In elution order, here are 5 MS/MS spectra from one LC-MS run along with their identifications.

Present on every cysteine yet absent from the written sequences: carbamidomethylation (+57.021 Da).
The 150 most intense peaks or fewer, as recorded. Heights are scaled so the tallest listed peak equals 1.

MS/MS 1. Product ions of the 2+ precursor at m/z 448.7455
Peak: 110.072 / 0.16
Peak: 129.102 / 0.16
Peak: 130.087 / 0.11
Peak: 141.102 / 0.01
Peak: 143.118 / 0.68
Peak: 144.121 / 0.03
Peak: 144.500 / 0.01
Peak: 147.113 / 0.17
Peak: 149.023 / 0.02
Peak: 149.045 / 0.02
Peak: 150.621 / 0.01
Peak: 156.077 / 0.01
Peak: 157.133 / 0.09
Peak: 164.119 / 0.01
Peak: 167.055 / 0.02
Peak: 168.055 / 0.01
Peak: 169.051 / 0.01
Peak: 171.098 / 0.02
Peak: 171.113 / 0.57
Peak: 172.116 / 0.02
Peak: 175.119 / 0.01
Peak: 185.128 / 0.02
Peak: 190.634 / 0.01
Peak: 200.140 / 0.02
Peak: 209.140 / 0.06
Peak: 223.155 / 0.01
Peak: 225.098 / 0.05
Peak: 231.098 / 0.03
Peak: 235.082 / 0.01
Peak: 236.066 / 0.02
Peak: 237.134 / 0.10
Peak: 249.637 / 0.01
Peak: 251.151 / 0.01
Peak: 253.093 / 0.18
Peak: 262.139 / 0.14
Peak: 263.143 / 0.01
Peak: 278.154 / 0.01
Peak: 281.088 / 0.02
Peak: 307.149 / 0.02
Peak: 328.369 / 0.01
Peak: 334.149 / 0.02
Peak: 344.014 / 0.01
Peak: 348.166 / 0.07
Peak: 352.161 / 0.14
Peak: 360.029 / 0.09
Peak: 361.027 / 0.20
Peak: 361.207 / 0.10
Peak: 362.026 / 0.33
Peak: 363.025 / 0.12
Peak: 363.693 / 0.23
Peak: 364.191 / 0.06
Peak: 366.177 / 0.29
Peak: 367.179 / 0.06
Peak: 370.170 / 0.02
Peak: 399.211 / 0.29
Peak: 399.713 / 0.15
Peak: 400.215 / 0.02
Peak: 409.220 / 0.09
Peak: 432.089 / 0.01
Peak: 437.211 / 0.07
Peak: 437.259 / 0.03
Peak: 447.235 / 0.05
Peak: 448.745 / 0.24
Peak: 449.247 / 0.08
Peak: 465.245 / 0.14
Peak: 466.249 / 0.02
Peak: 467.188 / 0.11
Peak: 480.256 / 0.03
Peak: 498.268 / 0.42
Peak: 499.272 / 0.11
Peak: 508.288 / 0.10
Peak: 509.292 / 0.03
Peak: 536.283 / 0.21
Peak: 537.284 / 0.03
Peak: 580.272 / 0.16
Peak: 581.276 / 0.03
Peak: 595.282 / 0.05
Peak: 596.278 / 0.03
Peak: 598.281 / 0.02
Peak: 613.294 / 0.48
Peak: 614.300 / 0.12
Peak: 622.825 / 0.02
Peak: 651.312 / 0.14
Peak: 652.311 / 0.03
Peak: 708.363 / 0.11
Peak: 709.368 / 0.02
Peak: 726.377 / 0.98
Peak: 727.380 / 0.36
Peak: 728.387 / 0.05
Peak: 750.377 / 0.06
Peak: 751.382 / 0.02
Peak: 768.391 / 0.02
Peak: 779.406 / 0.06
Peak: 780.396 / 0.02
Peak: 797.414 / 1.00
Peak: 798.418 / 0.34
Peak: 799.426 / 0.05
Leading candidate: VALDHVDK
Probability: 0.99
Could also be: none found
Chemical formula: C39H65N11O13
Precursor error: +0.1 ppm
Species: Homo sapiens
Neutral mass: 895.476 Da
Assignments: 797.414 y7; 726.377 y6; 143.118 a2; 171.113 b2; 613.294 y5; 498.268 y4; 727.380 y6 13C; 798.418 y7 13C; 399.211 y7 2+; 366.177 int LDH; 448.745 p 2+; 363.693 y6 2+; 536.283 b5; 253.093 int DH; 147.113 y1; 129.102 y1-H2O; 110.072 H immonium; 399.713 y7 2+ 13C; 352.161 int DHV; 465.245 int LDHV; 262.139 y2; 614.300 y5 13C; 499.272 y4 13C; 467.188 int DHVD; 130.087 y1-NH3; 708.363 y6-H2O; 508.288 a5; 237.134 int HV; 361.207 y3; 157.133 int AL-CO; 449.247 p 2+ 13C; 437.211 int ALDH; 367.179 int LDH 13C; 209.140 int HV-CO; 750.377 b7; 779.406 y7-H2O; 364.191 y6 2+ 13C; 728.387 y6 13C2; 225.098 int DH-CO; 595.282 y5-H2O; 799.426 y7 13C2; 537.284 b5 13C; 480.256 y4-H2O; 144.121 a2 13C; 509.292 a5 13C; 400.215 y7 2+ 13C2; 751.382 b7 13C; 172.116 b2 13C; 466.249 int LDHV 13C; 709.368 y6-H2O 13C; 185.128 int AL; 307.149 y5 2+; 249.637 y4 2+; 263.143 y2 13C

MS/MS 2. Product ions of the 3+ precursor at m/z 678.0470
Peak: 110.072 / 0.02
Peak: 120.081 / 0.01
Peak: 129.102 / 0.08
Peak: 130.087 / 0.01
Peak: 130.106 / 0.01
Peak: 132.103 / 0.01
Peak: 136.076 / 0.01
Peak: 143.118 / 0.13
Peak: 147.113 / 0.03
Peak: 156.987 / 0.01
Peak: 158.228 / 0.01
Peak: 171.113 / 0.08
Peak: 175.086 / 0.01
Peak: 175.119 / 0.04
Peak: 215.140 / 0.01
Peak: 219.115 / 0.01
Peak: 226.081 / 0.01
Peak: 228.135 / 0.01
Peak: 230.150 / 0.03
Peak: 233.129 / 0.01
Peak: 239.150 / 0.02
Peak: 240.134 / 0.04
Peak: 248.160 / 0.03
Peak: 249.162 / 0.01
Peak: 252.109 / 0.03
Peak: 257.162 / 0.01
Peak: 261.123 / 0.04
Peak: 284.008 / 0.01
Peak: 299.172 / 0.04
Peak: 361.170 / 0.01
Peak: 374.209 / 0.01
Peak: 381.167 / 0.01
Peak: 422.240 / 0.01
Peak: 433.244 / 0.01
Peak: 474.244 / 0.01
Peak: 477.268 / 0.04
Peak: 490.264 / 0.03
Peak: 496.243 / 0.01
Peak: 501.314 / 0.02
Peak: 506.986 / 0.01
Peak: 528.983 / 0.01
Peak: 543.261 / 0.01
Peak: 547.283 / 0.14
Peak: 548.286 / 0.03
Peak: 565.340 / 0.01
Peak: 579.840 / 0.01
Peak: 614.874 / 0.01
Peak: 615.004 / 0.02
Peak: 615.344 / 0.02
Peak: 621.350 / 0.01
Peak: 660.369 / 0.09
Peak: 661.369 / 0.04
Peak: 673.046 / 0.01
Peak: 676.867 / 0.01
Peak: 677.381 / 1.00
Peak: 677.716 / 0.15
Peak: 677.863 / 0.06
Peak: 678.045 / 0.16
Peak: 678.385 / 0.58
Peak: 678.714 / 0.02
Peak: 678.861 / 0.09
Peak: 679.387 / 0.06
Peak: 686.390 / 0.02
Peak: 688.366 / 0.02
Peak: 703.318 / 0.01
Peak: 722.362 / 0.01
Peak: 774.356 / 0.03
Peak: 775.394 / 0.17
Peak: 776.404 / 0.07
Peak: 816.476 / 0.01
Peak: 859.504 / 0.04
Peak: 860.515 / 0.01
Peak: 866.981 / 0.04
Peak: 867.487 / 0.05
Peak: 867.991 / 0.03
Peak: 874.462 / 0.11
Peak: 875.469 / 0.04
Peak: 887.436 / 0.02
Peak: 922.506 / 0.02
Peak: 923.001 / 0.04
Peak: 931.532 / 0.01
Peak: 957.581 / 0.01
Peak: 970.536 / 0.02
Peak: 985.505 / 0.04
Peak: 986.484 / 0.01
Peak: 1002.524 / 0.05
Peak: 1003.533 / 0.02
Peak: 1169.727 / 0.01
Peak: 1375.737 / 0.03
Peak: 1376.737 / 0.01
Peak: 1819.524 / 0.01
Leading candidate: [+42.0106]-EKKTKPYIQVDIGGGQTK
Probability: 0.90
Could also be: none found
Chemical formula: C90H150N24O29
Precursor error: +9.4 ppm
Species: Homo sapiens
Neutral mass: 2031.119 Da
Assignments: 775.394 y8; 678.045 p 3+; 547.283 y6; 143.118 int IG-CO; 874.462 y9; 660.369 y7; 129.102 y1-H2O; 171.113 int IG; 776.404 y8 13C; 1002.524 y10; 867.487 y16 2+ 13C; 866.981 y16 2+; 261.123 int PY; 661.369 y7 13C; 875.469 y9 13C; 985.505 y10-NH3; 490.264 y5; 248.160 y2; 147.113 y1; 1375.737 y13; 230.150 y2-H2O; 867.991 y16 2+ 13C2; 548.286 y6 13C; 1003.533 y10 13C; 922.506 y17-NH3 2+; 688.366 y13 2+; 1376.737 y13 13C; 233.129 int PY-CO; 228.135 int QV; 579.840 b9 2+; 136.076 Y immonium; 374.209 int PYI; 433.244 y4; 130.087 y1-NH3; 130.106 y1-H2O 13C; 249.162 y2 13C

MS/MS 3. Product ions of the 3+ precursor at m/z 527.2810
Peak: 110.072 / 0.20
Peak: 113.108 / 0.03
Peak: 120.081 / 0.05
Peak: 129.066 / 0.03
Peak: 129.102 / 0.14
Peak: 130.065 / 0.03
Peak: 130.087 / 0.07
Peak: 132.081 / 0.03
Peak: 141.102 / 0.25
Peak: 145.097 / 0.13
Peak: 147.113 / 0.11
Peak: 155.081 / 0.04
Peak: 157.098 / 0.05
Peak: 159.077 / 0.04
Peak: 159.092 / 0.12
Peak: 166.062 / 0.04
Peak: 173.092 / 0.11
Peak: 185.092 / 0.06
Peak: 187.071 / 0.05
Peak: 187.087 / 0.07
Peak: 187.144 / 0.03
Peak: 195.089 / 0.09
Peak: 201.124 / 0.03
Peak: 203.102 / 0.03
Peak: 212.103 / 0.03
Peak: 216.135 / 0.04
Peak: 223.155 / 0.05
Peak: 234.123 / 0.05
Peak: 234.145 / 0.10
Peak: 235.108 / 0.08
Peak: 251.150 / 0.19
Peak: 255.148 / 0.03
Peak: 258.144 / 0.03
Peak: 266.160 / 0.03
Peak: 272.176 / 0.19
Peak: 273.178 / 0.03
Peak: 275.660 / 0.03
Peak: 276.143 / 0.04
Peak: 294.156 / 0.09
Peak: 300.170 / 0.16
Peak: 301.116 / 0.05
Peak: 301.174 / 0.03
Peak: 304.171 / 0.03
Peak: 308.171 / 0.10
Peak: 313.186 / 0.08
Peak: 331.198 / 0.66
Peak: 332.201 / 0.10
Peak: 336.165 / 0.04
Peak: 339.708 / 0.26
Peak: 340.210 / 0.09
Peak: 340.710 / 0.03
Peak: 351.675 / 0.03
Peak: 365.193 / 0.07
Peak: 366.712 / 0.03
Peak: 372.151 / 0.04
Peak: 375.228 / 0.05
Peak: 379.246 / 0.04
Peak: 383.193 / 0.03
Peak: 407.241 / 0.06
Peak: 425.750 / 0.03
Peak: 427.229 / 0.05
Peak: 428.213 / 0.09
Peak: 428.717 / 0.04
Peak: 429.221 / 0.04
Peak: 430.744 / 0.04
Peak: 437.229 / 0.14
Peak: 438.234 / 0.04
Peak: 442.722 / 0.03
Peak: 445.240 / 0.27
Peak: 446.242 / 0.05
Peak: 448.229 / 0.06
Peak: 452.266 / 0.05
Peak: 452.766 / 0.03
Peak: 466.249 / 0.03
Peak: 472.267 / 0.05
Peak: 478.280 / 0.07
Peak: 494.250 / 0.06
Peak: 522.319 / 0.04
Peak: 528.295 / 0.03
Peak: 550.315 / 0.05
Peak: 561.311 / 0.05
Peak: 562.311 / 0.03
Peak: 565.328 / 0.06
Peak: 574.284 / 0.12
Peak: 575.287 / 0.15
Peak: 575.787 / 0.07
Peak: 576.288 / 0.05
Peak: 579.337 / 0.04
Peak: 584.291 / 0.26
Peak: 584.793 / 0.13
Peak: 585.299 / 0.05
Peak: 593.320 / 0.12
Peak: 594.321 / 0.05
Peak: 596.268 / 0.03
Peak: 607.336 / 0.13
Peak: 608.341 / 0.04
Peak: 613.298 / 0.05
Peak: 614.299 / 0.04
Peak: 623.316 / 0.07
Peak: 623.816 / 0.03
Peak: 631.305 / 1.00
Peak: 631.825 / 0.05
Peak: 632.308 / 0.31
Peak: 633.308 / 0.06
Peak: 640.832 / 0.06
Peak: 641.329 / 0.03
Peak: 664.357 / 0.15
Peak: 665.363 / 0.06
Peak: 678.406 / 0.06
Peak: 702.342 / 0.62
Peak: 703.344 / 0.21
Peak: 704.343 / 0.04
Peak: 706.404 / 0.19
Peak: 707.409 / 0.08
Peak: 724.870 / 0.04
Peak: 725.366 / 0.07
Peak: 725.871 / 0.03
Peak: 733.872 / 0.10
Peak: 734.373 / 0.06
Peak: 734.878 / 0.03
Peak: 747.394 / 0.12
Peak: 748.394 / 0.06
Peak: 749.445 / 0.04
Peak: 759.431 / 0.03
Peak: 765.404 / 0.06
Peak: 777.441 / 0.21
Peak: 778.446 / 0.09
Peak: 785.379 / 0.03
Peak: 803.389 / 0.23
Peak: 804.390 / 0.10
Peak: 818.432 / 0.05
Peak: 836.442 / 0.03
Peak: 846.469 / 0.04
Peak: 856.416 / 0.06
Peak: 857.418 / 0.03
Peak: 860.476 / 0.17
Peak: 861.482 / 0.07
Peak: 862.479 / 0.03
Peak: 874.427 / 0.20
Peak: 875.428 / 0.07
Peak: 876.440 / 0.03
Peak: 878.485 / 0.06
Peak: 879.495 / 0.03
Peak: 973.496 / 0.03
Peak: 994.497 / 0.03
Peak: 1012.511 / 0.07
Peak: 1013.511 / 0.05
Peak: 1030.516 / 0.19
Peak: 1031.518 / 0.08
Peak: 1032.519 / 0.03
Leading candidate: IWLHGVATAGENPSK
Probability: 0.99
Could also be: none found
Chemical formula: C71H110N20O21
Precursor error: +3.6 ppm
Species: Homo sapiens
Neutral mass: 1578.821 Da
Assignments: 631.305 y6; 331.198 y3; 702.342 y7; 632.308 y6 13C; 445.240 y4; 584.291 y12 2+; 803.389 y8; 777.441 b7; 703.344 y7 13C; 110.072 H immonium; 874.427 y9; 251.150 int LH; 706.404 b6; 272.176 a2; 1030.516 y11; 860.476 b8-H2O; 300.170 b2; 575.287 y12-H2O 2+; 437.229 int WLH; 129.102 y1-H2O; 584.793 y12 2+ 13C; 607.336 b5; 145.097 int AT-CO; 574.284 y5; 159.092 W immonium; 147.113 y1; 173.092 int AT; 804.390 y8 13C; 234.145 y2; 308.171 int LHG; 332.201 y3 13C; 733.872 y14 2+; 195.089 int HG; 428.213 y4-NH3; 294.156 int HGV; 778.446 b7 13C; 1031.518 y11 13C; 313.186 y3-H2O; 707.409 b6 13C; 365.193 int HGVA; 875.428 y9 13C; 1012.511 y11-H2O; 575.787 y12-H2O 2+ 13C; 130.087 y1-NH3; 861.482 b8-H2O 13C; 725.366 y14-NH3 2+; 678.406 a6; 494.250 int WLHG; 878.485 b8; 407.241 int LHGV; 633.308 y6 13C2; 640.832 y13 2+; 734.373 y14 2+ 13C; 856.416 y9-H2O; 185.092 int PS; 576.288 y12-H2O 2+ 13C2; 301.116 int GEN; 446.242 y4 13C; 631.825 y13-H2O 2+; 157.098 y3-H2O 2+; 1013.511 y11-H2O 13C; 550.315 b4; 585.299 y12 2+ 13C2; 613.298 y6-H2O; 223.155 int LH-CO; 187.071 int GE; 427.229 y4-H2O; 155.081 int AT-H2O; 608.341 b5 13C; 430.744 b8-H2O 2+; 216.135 y2-H2O; 372.151 int AGEN; 704.343 y7 13C2; 159.077 int GE-CO; 579.337 a5; 438.234 int WLH 13C; 749.445 a7; 522.319 a4; 724.870 y14-H2O 2+; 301.174 b2 13C; 129.066 int AG; 973.496 y10; 641.329 y13 2+ 13C; 304.171 b5 2+; 351.675 y7 2+; 275.660 b4 2+; 785.379 y8-H2O; 759.431 b7-H2O; 879.495 b8 13C; 862.479 b8-H2O 13C2; 1032.519 y11 13C2; 273.178 a2 13C; 734.878 y14 2+ 13C2; 212.103 int NP; 725.871 y14-NH3 2+ 13C; 857.418 y9-H2O 13C

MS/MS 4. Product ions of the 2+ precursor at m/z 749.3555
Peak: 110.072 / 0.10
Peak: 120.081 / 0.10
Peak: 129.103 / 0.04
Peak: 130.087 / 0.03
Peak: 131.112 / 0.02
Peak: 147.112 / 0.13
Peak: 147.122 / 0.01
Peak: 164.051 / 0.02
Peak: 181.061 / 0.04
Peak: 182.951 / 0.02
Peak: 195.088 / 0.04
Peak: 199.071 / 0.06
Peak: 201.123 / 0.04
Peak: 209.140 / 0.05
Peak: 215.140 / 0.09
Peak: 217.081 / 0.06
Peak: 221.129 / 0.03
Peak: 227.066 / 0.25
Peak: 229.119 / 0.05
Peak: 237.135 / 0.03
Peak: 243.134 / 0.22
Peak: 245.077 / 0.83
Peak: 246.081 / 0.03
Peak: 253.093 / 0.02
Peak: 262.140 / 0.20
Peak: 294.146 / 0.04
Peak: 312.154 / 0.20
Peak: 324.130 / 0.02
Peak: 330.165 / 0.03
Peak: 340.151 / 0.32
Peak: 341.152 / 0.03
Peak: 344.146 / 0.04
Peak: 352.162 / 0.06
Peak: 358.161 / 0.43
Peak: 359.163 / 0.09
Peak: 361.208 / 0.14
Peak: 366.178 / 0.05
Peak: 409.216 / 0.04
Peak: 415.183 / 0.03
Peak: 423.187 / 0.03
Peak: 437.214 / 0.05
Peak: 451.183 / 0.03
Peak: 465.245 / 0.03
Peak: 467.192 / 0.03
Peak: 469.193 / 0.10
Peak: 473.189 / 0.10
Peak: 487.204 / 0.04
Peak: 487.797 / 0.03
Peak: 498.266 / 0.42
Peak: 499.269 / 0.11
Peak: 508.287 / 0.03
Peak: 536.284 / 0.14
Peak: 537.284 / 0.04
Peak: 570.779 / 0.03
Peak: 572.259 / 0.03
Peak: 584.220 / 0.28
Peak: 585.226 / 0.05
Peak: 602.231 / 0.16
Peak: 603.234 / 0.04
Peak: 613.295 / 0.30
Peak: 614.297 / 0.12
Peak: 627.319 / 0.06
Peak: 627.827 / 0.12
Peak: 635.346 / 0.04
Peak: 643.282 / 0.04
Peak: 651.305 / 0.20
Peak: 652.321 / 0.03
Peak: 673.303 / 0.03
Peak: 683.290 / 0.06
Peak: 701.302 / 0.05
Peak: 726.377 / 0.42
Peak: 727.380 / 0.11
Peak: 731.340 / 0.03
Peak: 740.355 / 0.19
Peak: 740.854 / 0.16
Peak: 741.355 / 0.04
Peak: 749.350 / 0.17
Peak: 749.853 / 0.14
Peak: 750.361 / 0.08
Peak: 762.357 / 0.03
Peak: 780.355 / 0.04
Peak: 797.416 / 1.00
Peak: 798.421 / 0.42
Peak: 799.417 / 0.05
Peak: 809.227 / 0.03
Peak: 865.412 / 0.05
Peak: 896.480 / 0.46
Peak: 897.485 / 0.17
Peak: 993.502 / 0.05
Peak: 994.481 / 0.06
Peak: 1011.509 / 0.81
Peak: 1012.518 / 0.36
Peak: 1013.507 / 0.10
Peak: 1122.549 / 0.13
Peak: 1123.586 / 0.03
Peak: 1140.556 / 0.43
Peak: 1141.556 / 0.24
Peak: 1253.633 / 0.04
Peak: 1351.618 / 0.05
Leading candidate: EDLEDVALDHVDK
Probability: 0.99
Could also be: none found
Chemical formula: C63H100N16O26
Precursor error: -2.0 ppm
Species: Homo sapiens
Neutral mass: 1496.696 Da
Assignments: 797.416 y7; 245.077 b2; 1011.509 y9; 896.480 y8; 358.161 b3; 1140.556 y10; 726.377 y6; 798.421 y7 13C; 498.266 y4; 1012.518 y9 13C; 340.151 b3-H2O; 613.295 y5; 584.220 b5-H2O; 227.066 b2-H2O; 1141.556 y10 13C; 243.134 int LE; 262.140 y2; 740.355 p-H2O 2+; 897.485 y8 13C; 602.231 b5; 740.854 p-H2O 2+ 13C; 361.208 y3; 147.112 y1; 1122.549 y10-H2O; 614.297 y5 13C; 499.269 y4 13C; 727.380 y6 13C; 469.193 b4-H2O; 473.189 int DLED; 110.072 H immonium; 359.163 b3 13C; 215.140 int LE-CO; 683.290 b6-H2O; 352.162 int DHV; 627.319 y11 2+; 994.481 y9-NH3; 217.081 a2; 993.502 y9-H2O; 437.214 int ALDH; 229.119 int DL; 366.178 int LDH; 799.417 y7 13C2; 209.140 int HV-CO; 585.226 b5-H2O 13C; 701.302 b6; 741.355 p-H2O 2+ 13C2; 344.146 int EDV; 201.123 int DL-CO; 129.103 y1-H2O; 1253.633 y11; 603.234 b5 13C; 487.204 b4; 246.081 b2 13C; 673.303 a6; 570.779 y10 2+; 341.152 b3-H2O 13C; 465.245 int LDHV; 467.192 int DHVD; 330.165 a3; 415.183 int EDVA; 237.135 int HV; 130.087 y1-NH3; 253.093 int DH

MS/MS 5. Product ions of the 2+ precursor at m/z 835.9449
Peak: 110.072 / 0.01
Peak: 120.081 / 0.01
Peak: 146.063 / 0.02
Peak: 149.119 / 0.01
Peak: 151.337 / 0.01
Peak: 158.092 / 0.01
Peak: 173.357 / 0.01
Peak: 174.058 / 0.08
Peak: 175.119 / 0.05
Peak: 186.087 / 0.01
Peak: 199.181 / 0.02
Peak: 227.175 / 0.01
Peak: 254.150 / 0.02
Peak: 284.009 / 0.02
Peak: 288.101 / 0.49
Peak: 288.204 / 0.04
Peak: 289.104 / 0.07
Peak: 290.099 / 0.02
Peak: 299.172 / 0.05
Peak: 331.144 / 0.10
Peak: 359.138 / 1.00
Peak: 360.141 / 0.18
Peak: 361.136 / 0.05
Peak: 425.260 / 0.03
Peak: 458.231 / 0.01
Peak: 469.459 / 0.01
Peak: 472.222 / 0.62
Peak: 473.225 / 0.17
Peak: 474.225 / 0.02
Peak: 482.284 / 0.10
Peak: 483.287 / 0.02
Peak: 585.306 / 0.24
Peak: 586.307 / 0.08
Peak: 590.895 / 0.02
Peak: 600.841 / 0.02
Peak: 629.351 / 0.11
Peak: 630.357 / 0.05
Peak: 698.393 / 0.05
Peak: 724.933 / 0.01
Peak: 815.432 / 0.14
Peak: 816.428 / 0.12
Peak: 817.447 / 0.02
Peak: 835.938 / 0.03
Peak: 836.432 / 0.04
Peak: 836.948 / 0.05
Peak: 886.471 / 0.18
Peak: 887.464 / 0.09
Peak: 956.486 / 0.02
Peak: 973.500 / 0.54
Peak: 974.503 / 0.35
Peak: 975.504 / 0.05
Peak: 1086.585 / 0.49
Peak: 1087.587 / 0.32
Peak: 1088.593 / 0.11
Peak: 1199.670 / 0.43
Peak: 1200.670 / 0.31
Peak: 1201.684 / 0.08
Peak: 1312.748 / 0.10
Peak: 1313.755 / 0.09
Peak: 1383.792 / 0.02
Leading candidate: [+42.0106]-MNALLLSAWFGHLR
Probability: 0.99
Could also be: none found
Chemical formula: C78H119N21O18S
Precursor error: -0.6 ppm
Species: Homo sapiens
Neutral mass: 1669.875 Da
Assignments: 359.138 b3; 472.222 b4; 973.500 y8; 1086.585 y9; 288.101 b2; 1199.670 y10; 974.503 y8 13C; 1087.587 y9 13C; 1200.670 y10 13C; 585.306 b5; 886.471 y7; 360.141 b3 13C; 473.225 b4 13C; 815.432 y6; 816.428 y6 13C; 629.351 y5; 1088.593 y9 13C2; 331.144 a3; 482.284 y4; 1312.748 y11; 1313.755 y11 13C; 586.307 b5 13C; 1201.684 y10 13C2; 174.058 b1; 289.104 b2 13C; 175.119 y1; 630.357 y5 13C; 698.393 b6; 975.504 y8 13C2; 299.172 int NAL; 288.204 y2; 425.260 y3; 483.287 y4 13C; 474.225 b4 13C2; 1383.792 y12; 146.063 a1; 199.181 int LL-CO; 120.081 F immonium; 186.087 int NA; 227.175 int LL; 158.092 y1-NH3; 110.072 H immonium

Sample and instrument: The sample material stems from Homo sapiens. Fragmentation was carried out by HCD.